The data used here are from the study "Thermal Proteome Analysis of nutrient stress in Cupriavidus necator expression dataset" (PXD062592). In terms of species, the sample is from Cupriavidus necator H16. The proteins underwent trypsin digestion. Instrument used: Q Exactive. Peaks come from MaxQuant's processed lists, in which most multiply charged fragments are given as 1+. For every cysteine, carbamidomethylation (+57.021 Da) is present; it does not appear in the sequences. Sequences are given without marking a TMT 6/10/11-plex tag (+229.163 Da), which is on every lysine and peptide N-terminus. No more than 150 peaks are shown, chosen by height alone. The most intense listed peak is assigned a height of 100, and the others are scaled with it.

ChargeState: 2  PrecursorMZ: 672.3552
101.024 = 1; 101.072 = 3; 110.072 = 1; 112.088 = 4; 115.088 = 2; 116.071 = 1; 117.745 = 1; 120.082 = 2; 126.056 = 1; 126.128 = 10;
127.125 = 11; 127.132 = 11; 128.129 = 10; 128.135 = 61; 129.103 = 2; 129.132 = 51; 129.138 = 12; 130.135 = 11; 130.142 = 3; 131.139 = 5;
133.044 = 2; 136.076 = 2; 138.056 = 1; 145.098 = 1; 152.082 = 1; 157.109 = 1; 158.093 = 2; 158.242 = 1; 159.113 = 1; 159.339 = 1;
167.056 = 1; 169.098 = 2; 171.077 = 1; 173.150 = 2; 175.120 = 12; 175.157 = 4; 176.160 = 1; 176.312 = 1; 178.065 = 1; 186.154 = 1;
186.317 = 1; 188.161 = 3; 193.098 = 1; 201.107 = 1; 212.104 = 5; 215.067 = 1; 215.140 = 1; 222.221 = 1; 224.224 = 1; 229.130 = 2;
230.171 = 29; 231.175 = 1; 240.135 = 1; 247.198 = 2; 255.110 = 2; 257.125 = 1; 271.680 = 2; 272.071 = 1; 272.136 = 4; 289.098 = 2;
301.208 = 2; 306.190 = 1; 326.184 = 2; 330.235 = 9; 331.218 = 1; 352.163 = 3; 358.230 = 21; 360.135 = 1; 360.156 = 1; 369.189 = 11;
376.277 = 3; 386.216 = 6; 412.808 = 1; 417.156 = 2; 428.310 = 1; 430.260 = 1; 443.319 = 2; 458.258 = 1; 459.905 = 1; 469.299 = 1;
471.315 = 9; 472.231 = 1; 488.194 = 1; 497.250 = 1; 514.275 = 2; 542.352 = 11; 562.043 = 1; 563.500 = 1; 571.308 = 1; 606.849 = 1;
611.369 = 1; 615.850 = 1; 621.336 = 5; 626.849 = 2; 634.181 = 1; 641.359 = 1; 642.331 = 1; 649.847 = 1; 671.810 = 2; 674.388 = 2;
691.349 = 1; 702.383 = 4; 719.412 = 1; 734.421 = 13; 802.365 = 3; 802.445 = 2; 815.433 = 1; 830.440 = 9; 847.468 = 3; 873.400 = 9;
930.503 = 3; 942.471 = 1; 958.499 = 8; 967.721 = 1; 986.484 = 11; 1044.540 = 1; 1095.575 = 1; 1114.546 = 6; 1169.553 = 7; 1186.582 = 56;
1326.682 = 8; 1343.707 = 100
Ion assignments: y1 +R 175.120; y3 +PN 386.216; y4 +Q 514.275; y5 +Q 642.331; y6 +C 802.365; y7 +A 873.400; y8 +I 986.484; b1 +Q 358.230; b2 +I 471.315; b3 +A 542.352; b4 +C 702.383; b5 +Q 830.440; b6 +Q 958.499; y1-H2O 157.109; y1-NH3 158.093; y2-NH3 272.136; y3-NH3 369.189; y4-NH3 497.250; a1 330.235; a2 443.319; a4 674.388; a5 802.445; a6 930.503; prec 1343.707; ACQ internal 360.135; CQQ internal 417.156; ACQQ internal 488.194; immonium Q 101.072; immonium R-NH3 112.088; immonium C(cam) 133.044; tag ion 230.171; reporter 126.128; reporter 127.125; reporter 127.132; reporter 128.129; reporter 128.135; reporter 129.132; reporter 129.138; reporter 130.135; reporter 130.142; reporter 131.139; tag ion M+1 231.175
Peptide matches:
1. QIACQQPNR: secure
Elemental formula: C52[13C]4H95N18[15N]O17S; Intensity explained: 71%; Measured neutral mass: 1342.696 Da; Peptide ends: one end was not made by the enzyme; Order taken from the database: P7-N8